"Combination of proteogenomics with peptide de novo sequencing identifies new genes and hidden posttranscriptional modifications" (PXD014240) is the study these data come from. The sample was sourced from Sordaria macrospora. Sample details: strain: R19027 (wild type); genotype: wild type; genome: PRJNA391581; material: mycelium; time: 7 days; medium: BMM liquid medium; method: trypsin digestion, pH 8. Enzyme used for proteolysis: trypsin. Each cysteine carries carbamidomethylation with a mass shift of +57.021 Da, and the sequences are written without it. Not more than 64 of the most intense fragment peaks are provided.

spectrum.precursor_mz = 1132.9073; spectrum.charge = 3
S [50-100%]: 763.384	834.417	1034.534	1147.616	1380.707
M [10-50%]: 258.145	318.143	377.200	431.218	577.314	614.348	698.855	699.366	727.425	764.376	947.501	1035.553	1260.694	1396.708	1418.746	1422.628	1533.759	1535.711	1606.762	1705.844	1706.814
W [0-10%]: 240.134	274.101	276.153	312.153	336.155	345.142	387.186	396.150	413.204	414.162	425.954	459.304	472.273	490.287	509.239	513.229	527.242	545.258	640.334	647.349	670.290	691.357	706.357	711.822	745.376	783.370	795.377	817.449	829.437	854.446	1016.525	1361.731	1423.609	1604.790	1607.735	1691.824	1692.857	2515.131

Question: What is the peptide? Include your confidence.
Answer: DTLTNQDTPAHDLIAVSADGTLISLAGESLTEK
Certainty: 99%
Could also be: none

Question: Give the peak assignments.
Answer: 276.153 = y2, 377.200 = y3, 490.287 = y4, 577.314 = y5, 706.357 = y6, 763.384 = y7, 834.417 = y8, 947.501 = y9, 1034.534 = y10, 1147.616 = y11, 1260.694 = y12, 1361.731 = y13, 1418.746 = y14, 431.218 = b4, 545.258 = b5, 1422.628 = b13, 711.822 = b13²⁺, 1535.711 = b14, 1606.762 = b15, 1705.844 = b16, 258.145 = y2-H2O, 472.273 = y4-H2O, 745.376 = y7-H2O, 1016.525 = y10-H2O, 1035.553 = y21-H2O²⁺, 312.153 = b3-H2O, 413.204 = b4-H2O, 527.242 = b5-H2O, 795.377 = b15-NH3²⁺, 274.101 = int(SAD), 387.186 = int(DGTL), 647.349 = int(PAHDLI)

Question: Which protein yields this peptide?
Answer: Uncharacterized protein (SMACR_07879, A0A8S8ZDV0), residues 158 to 190.

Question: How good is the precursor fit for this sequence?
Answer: m/z calculated: 1132.9054. Resulting error: +1.7 ppm.

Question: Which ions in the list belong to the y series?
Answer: y2, y3, y4, y5, y6, y7, y8, y9, y10, y11, y12, y13 and y14.